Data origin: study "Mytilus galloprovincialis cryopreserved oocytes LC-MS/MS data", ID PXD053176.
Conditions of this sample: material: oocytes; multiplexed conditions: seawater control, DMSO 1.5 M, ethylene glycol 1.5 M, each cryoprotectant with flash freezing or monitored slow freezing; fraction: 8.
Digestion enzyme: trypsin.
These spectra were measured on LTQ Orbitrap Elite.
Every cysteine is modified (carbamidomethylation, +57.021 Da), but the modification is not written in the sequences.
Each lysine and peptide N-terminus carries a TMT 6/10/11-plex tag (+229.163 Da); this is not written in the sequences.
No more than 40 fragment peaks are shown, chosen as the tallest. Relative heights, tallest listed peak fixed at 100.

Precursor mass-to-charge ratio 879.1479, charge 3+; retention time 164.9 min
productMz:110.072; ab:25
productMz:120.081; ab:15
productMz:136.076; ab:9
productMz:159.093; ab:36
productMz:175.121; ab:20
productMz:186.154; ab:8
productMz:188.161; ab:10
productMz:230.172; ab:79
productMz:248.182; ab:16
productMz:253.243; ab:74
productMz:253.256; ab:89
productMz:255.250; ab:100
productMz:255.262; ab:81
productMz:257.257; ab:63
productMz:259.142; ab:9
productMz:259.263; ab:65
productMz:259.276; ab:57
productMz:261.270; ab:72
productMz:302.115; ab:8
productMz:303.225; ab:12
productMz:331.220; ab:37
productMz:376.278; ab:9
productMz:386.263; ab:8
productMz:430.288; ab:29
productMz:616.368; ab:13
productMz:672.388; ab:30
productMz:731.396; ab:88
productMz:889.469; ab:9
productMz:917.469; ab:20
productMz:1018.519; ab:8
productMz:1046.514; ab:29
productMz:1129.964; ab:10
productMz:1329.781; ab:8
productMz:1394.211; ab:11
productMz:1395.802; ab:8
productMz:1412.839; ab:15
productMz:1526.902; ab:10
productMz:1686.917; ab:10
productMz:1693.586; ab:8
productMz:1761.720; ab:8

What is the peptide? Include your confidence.
TVWDWELM(ox)NSVKPIWTR (confidence 99%)

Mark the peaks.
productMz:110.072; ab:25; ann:unassigned
productMz:120.081; ab:15; ann:unassigned
productMz:136.076; ab:9; ann:unassigned
productMz:159.093; ab:36; ann:imm. W
productMz:175.121; ab:20; ann:y1+
productMz:186.154; ab:8; ann:unassigned
productMz:188.161; ab:10; ann:unassigned
productMz:230.172; ab:79; ann:whole tag
productMz:248.182; ab:16; ann:unassigned
productMz:253.243; ab:74; ann:unassigned
productMz:253.256; ab:89; ann:unassigned
productMz:255.250; ab:100; ann:unassigned
productMz:255.262; ab:81; ann:unassigned
productMz:257.257; ab:63; ann:unassigned
productMz:259.142; ab:9; ann:y2-NH3+
productMz:259.263; ab:65; ann:unassigned
productMz:259.276; ab:57; ann:unassigned
productMz:261.270; ab:72; ann:unassigned
productMz:302.115; ab:8; ann:unassigned
productMz:303.225; ab:12; ann:a1+
productMz:331.220; ab:37; ann:b1+
productMz:376.278; ab:9; ann:unassigned
productMz:386.263; ab:8; ann:unassigned
productMz:430.288; ab:29; ann:b2+
productMz:616.368; ab:13; ann:b3+
productMz:672.388; ab:30; ann:y5+
productMz:731.396; ab:88; ann:b4+
productMz:889.469; ab:9; ann:unassigned
productMz:917.469; ab:20; ann:b5+
productMz:1018.519; ab:8; ann:a6+
productMz:1046.514; ab:29; ann:b6+
productMz:1129.964; ab:10; ann:unassigned
productMz:1329.781; ab:8; ann:y9+
productMz:1394.211; ab:11; ann:unassigned
productMz:1395.802; ab:8; ann:unassigned
productMz:1412.839; ab:15; ann:unassigned
productMz:1526.902; ab:10; ann:unassigned
productMz:1686.917; ab:10; ann:unassigned
productMz:1693.586; ab:8; ann:unassigned
productMz:1761.720; ab:8; ann:unassigned

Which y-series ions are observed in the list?
y1, y5 and y9.

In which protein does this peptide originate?
Heat shock protein 90kDa beta (MGAL_10B072105, A0A8B6BR27), residues 339 to 355 (shared; other genes: 1).